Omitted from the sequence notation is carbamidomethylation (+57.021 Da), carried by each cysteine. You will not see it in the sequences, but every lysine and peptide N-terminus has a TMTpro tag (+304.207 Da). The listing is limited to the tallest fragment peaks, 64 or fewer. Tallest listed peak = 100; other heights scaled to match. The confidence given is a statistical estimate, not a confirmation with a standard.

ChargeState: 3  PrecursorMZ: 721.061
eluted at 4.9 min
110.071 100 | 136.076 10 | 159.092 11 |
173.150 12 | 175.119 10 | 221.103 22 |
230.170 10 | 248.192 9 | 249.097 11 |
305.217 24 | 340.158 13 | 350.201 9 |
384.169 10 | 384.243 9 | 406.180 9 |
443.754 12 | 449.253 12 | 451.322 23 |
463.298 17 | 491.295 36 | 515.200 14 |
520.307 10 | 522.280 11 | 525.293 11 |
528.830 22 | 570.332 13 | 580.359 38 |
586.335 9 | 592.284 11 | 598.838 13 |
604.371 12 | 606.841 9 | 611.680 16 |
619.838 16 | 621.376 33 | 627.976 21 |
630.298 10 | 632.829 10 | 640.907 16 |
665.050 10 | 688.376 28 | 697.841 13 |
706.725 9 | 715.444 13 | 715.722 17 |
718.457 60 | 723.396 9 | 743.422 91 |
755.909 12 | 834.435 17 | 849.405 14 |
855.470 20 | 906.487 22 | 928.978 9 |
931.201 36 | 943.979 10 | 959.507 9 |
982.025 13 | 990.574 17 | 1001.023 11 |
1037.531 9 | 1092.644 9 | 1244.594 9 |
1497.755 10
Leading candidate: WIR[+0.9840]TQQHYYEK
Chance of being right: 85%
Explained intensity: 37%
Cleavages seen: 8 of 10
Measured neutral mass: 2160.161 Da
Fragment assignments:
y(1)	451.32
y(2)	580.36
y(3)	743.42
y(4)	906.49
y(5) 2+	522.28
b(1)	491.30
b(2)	604.37
b(5)	990.57
b(7)-NH3 2+	619.84
a(1)	463.30
imm. H	110.07
imm. Y	136.08
imm. W	159.09
cleaved tag	305.22

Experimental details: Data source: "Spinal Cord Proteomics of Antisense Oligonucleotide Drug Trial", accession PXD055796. The biological source of the sample is Homo sapiens. The sample: run type: fraction series; material: spinal cord tissue; extract: high-pH reversed-phase peptide fraction; fraction: 05. The sample was digested using trypsin. The peptide ions were fragmented by HCD; the mass spectrometer was Orbitrap Astral.